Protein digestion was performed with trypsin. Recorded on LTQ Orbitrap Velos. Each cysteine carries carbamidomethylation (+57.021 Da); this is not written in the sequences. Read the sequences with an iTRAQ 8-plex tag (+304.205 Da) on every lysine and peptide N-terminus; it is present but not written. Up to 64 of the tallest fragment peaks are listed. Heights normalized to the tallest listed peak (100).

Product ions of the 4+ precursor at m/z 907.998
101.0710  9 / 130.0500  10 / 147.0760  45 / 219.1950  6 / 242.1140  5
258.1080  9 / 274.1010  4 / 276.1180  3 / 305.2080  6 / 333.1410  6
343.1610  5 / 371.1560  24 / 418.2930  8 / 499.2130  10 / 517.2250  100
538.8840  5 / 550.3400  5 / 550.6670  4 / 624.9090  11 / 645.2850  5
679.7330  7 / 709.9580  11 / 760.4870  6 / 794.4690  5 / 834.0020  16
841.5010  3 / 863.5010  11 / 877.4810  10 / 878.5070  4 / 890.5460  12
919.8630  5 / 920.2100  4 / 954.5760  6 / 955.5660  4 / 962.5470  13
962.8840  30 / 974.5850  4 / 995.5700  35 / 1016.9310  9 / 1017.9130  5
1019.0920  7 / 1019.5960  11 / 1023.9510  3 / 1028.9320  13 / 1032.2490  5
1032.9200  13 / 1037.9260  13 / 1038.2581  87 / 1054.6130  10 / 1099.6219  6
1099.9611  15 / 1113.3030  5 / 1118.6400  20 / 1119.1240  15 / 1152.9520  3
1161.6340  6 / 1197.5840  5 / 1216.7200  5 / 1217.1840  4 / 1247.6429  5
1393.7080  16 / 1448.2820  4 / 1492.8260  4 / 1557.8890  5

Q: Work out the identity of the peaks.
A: 101.0710 is immonium Q; 130.0500 is y1-NH3; 147.0760 is y1; 242.1140 is int PSG; 258.1080 is y2-H2O; 274.1010 is int SGE; 276.1180 is y2; 333.1410 is y3; 343.1610 is int GDAV; 371.1560 is int PSGE; 418.2930 is b1; 499.2130 is y5-H2O; 517.2250 is y5; 538.8840 is b4²⁺; 624.9090 is b6²⁺; 645.2850 is y6; 709.9580 is b8²⁺; 760.4870 is b9²⁺; 834.0020 is b10²⁺; 863.5010 is b18³⁺; 890.5460 is b11²⁺; 954.5760 is b12²⁺; 962.5470 is b21³⁺; 962.8840 is b21³⁺ 13C; 995.5700 is b22³⁺; 1019.0920 is b13²⁺; 1019.5960 is b13²⁺ 13C; 1038.2581 is b23³⁺; 1054.6130 is b14²⁺; 1099.6219 is b25³⁺; 1099.9611 is b25³⁺ 13C; 1118.6400 is b15²⁺; 1161.6340 is b27³⁺; 1197.5840 is y11; 1393.7080 is y13

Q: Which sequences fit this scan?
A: ILLKGDAVTM[Oxidation]IQEAQPVRPAEVQPSGEQ (confidence 0.99)